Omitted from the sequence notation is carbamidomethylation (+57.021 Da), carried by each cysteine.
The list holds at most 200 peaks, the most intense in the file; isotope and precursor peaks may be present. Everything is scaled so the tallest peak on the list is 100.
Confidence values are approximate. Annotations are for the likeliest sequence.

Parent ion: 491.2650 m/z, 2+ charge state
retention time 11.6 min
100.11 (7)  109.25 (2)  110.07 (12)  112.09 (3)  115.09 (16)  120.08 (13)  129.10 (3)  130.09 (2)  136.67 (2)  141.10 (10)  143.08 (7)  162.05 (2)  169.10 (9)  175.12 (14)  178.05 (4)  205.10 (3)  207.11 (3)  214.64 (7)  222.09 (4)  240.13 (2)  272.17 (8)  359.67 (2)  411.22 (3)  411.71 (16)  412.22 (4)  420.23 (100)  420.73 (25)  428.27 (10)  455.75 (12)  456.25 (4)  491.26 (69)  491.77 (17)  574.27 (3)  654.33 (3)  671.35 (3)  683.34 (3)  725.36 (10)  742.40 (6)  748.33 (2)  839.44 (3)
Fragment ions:
175.12	y1
272.17	y2
428.27	y3
671.35	y6
742.40	y7
839.44	y8
420.23	y8++
455.75	y9++
143.08	b2
240.13	b3
654.33	y6-NH3
725.36	y7-NH3
411.22	y8-H2O++
411.71	y8-NH3++
115.09	a2
491.26	p++
141.10	AP-CO internal
169.10	AP internal
112.09	immonium R-NH3
412.22	y8-NH3++ M+1
420.73	y8++ M+1
456.25	y9++ M+1
491.77	p++ M+1
Possible identities:
* AAPAGADRPR	99%
Modifications: none | Molecular formula: C40H68N16O13 | Theoretical neutral mass: 980.5152 Da | Explained intensity: 83% | Backbone bonds with an ion: 7 of 9 | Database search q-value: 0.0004 | Observed mass: 980.515 Da | Specificity: one end was not made by the enzyme

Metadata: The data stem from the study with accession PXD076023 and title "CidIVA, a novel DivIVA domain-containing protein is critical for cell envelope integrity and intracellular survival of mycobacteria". Sample conditions: organism: Mycobacterium smegmatis; material: cell lysate immunoprecipitate; treatment: anti-FLAG pull-down; time: 12 h growth. Digestion was done with trypsin. Which instrument and fragmentation? orbitrap and HCD.